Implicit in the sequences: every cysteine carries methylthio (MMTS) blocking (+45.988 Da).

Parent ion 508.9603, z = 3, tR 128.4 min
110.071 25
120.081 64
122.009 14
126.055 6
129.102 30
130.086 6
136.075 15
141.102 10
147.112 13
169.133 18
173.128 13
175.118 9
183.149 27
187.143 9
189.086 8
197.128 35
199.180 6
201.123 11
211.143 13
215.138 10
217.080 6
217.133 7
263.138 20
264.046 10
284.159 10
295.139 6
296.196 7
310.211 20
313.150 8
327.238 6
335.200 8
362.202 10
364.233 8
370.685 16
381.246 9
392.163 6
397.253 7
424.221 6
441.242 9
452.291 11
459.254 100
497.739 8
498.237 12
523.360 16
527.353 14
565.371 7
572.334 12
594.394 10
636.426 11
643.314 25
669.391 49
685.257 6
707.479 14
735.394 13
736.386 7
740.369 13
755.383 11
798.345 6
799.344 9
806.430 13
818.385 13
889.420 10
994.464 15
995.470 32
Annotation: {"y1": 147.112, "y3": 362.202, "y4": 459.254, "y5": 572.334, "y6": 669.391, "y6^2": 335.200, "y7": 818.385, "y8": 889.420, "b3": 327.238, "b5": 523.360, "b7": 707.479, "y1-18": 129.102, "y1-17": 130.086, "y4-18": 441.242, "b2-17": 211.143, "b3-17": 310.211, "int(PSQ-18)": 295.139, "int(VPV)": 296.196, "int(PSQ)": 313.150, "int(PVIA)": 381.246}
ID: VKVPVIACPLPSQK
Posterior probability: 0.99
Modified residues: only the fixed ones; Molecular formula: C69H121N17O17S2; Mass error: +1.5 ppm; Explained intensity: 37%; Bonds covered: 9 of 13; Source protein: Cullin-3 (CUL3, P53202); Species: Saccharomyces cerevisiae

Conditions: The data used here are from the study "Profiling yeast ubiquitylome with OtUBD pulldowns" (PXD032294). Species of origin: Saccharomyces cerevisiae. The sample: material: whole cell lysate, affinity pulldown eluate; medium: YPD; time: mid-exponential phase. Proteins were proteolysed with trypsin. The instrument in this experiment was Q Exactive.